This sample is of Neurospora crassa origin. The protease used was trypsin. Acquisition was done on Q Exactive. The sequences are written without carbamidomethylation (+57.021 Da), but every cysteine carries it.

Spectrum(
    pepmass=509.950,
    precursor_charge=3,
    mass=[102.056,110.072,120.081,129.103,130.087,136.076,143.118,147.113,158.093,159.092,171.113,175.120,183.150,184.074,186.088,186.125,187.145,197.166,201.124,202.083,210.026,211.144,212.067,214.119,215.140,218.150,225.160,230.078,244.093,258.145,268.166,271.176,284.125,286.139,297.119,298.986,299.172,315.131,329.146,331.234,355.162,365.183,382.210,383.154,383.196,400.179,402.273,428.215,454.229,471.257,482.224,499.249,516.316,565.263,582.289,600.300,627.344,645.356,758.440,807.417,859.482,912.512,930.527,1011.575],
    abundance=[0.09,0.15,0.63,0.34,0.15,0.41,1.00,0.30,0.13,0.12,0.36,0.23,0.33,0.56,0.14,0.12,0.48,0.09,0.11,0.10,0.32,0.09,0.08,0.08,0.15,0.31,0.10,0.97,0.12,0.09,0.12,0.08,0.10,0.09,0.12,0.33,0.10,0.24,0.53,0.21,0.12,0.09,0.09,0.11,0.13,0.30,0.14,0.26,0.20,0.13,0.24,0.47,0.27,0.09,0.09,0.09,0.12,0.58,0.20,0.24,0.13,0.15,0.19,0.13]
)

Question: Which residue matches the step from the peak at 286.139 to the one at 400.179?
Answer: The residue matching the gap of 114.040 is asparagine (N), residue mass 114.043.

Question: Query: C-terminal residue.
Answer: Lysine (K).

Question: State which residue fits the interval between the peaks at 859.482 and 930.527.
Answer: Here the gap is 71.045, a match for alanine (A) with its residue mass of 71.037.

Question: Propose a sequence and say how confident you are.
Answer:
1) AVDNVVATIENALAK | 0.99

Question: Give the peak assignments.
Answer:
Imm-E	102.06
y1-H2O+	129.10
y1-NH3+	130.09
a2+	143.12
y1+	147.11
b2+	171.11
y2-NH3+	201.12
y2+	218.15
a3+	258.15
b3+	286.14
ENA-H2O internal	297.12
NAL internal	299.17
ENA internal	315.13
VDN internal	329.15
y3+	331.23
b4-NH3+	383.15
b4+	400.18
y4+	402.27
VDNV internal	428.22
a5+	471.26
b5-NH3+	482.22
b5+	499.25
y5+	516.32
y6-H2O+	627.34
y6+	645.36
y7+	758.44
y8+	859.48
y9-H2O+	912.51
y9+	930.53
y10-H2O+	1011.58

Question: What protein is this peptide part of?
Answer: Large ribosomal subunit protein mL60 (mrpl31, U9W8F2), residues 37 to 51.

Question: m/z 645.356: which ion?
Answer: The signal at m/z 645.356 is annotated y6+: the last 6 residues (ENALAK), charge 1+.